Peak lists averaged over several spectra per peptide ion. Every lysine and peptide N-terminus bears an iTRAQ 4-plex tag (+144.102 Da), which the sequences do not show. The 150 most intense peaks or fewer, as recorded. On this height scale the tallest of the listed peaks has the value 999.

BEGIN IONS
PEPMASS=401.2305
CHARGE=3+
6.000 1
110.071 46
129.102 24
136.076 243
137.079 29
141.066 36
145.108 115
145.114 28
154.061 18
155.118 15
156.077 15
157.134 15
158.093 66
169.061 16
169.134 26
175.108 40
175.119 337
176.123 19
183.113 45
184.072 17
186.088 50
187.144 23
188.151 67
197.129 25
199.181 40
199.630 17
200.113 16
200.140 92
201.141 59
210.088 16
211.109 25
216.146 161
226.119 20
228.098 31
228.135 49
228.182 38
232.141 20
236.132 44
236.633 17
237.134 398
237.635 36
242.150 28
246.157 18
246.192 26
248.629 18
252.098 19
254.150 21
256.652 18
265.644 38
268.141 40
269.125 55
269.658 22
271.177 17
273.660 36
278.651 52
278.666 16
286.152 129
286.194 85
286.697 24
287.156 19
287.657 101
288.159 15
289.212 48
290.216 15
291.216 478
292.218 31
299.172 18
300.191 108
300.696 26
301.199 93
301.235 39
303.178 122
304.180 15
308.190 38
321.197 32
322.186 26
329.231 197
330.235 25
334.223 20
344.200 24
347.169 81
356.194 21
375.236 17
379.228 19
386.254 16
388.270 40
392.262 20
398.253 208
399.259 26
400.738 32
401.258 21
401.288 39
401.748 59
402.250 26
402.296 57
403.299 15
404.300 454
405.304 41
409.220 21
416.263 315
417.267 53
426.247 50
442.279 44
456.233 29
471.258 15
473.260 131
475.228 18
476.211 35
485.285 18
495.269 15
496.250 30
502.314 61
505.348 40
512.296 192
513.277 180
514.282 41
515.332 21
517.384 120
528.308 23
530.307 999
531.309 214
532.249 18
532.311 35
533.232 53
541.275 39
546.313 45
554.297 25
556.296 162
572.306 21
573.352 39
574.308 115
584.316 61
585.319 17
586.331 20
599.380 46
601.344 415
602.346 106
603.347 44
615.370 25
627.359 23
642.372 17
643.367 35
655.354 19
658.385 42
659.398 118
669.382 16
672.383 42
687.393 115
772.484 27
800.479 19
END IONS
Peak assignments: 145.108 tag ion | 158.093 y1-NH3 | 175.119 y1 | 176.123 y1 isotope | 186.088 int. NA | 188.151 a1 | 200.140 int. NL-CO | 216.146 b1 | 228.135 int. NL | 242.150 int. LQ | 286.152 y2-NH3 | 287.156 y2-NH3 isotope | 299.172 int. ANL | 301.235 a2 | 303.178 y2 | 304.180 y2 isotope | 329.231 b2 | 330.235 b2 isotope | 356.194 int. NLQ | 388.270 a3 | 398.253 b3-H2O | 399.259 b3-H2O isotope | 416.263 b3 | 417.267 b3 isotope | 502.314 a4 | 512.296 b4-H2O | 513.277 b4-NH3 | 514.282 b4-NH3 isotope | 530.307 b4 | 531.309 b4 isotope | 532.311 b4 2nd isotope | 573.352 a5 | 584.316 b5-NH3 | 585.319 b5-NH3 isotope | 601.344 b5 | 602.346 b5 isotope | 603.347 b5 2nd isotope | 655.354 b6-NH3 | 672.383 b6
Rank 1: ALSNAANLQR
Assignment confidence: 0.99
Also possible: none in contention
Modifications: only the fixed ones | Molecular formula: C47[13C]3H88N17[15N]O16 | Calculated monoisotopic mass: 1200.6697 Da | Explained intensity: 46% | Residues whose order the peaks leave open: N7-L8

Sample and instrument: Sample species: Plasmodium falciparum. Frag. method: HCD.